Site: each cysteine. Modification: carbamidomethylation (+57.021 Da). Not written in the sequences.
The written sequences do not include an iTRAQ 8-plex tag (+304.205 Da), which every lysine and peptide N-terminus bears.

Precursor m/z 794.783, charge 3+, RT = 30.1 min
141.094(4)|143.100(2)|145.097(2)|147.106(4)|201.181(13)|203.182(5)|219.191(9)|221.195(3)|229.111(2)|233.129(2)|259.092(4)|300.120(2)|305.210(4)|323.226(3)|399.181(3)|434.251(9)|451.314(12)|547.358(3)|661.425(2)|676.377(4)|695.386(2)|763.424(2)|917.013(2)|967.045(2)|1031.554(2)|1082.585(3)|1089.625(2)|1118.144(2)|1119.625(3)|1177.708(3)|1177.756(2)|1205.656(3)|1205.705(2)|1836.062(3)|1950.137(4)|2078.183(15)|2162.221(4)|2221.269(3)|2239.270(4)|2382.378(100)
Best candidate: ELESLTLDRETIQVK (firm, 99%)
PTMs: only the fixed ones | Chemical formula: C90[13C]14H180N26[15N]2O34 | Calculated monoisotopic mass: 2381.3627 Da | Matched intensity: 17% | Cleavages seen: 7 of 14 | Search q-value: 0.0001 | Precursor neutral mass: 2381.327 Da | Residues the ladder does not order: L5-D8, R9-Q13
Fragment annotation: 451.314 (y1) | 1177.708 (y7) | 1836.062 (y13) | 434.251 (b1) | 676.377 (b3) | 763.424 (b4) | 1205.656 (b8) | 917.013 (b13 2+) | 661.425 (y3-NH3) | 305.210 (tag ion)

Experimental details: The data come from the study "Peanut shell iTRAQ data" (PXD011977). Species sampled: Arachis hypogaea. Conditions of this sample: run type: fraction series; material: shell; extract: high-pH reversed-phase peptide fraction; itraq channels: mixed treatment conditions. Digested with trypsin. Instrument of acquisition: TripleTOF 5600.